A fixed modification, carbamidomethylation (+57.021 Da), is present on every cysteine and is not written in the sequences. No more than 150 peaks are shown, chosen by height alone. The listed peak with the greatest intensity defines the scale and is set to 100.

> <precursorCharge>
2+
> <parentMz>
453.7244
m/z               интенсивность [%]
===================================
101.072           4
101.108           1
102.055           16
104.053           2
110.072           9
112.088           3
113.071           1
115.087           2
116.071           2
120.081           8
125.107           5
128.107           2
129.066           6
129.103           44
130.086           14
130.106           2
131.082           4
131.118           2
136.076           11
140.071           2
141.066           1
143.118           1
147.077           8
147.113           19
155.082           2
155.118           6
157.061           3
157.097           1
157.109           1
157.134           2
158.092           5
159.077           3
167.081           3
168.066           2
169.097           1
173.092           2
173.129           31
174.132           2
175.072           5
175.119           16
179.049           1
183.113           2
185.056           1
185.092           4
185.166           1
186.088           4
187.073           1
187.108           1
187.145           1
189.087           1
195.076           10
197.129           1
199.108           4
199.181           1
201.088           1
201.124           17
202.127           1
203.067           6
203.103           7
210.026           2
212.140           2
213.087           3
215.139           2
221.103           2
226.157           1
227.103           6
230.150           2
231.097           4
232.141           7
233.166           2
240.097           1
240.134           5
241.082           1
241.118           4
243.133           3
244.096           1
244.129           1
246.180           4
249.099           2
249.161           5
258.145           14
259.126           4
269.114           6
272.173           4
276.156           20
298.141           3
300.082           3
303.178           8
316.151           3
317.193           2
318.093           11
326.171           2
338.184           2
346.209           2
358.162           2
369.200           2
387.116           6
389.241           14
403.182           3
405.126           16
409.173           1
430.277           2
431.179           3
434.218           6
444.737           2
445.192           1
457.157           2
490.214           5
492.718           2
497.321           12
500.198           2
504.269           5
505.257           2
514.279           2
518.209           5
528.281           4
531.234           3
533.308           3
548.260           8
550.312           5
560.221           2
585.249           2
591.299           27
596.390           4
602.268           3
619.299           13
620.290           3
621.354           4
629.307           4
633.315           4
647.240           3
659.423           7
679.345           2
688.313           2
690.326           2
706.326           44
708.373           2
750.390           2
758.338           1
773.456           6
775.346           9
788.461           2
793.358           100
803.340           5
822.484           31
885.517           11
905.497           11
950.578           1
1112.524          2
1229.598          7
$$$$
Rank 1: LSDSDIEK (99%)
Elemental formula: C37H63N9O17 | Mass error: +0.1 ppm | Share of listed intensity explained: 52% | Bond coverage: 7 of 7 | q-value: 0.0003 | Observed mass: 905.434 Da
Fragment matches: 147.113 -> y1; 276.156 -> y2; 389.241 -> y3; 504.269 -> y4; 591.299 -> y5; 706.326 -> y6; 793.358 -> y7; 201.124 -> b2; 316.151 -> b3; 403.182 -> b4; 518.209 -> b5; 129.103 -> y1-H2O; 130.086 -> y1-NH3; 258.145 -> y2-H2O; 259.126 -> y2-NH3; 688.313 -> y6-H2O; 775.346 -> y7-H2O; 183.113 -> b2-H2O; 298.141 -> b3-H2O; 500.198 -> b5-H2O; 173.129 -> a2; 490.214 -> a5; 175.072 -> internal-SD-CO; 185.056 -> internal-SD-H2O; 203.067 -> internal-SD; 215.139 -> internal-IE-CO; 243.133 -> internal-IE; 300.082 -> internal-DSD-H2O; 318.093 -> internal-DSD; 358.162 -> internal-DIE; 405.126 -> internal-SDSD; 431.179 -> internal-DSDI; 445.192 -> internal-SDIE; 101.108 -> imm(K); 102.055 -> imm(E); 130.106 -> y1-H2O iso1; 174.132 -> a2 iso1; 202.127 -> b2 iso1

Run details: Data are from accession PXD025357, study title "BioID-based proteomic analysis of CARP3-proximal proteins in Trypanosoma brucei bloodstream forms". This sample is of Trypanosoma brucei origin. Digestion protease: trypsin. Tandem mass spectra were obtained on Q Exactive. Charge deconvolution was applied to those fragments whose charge was readable.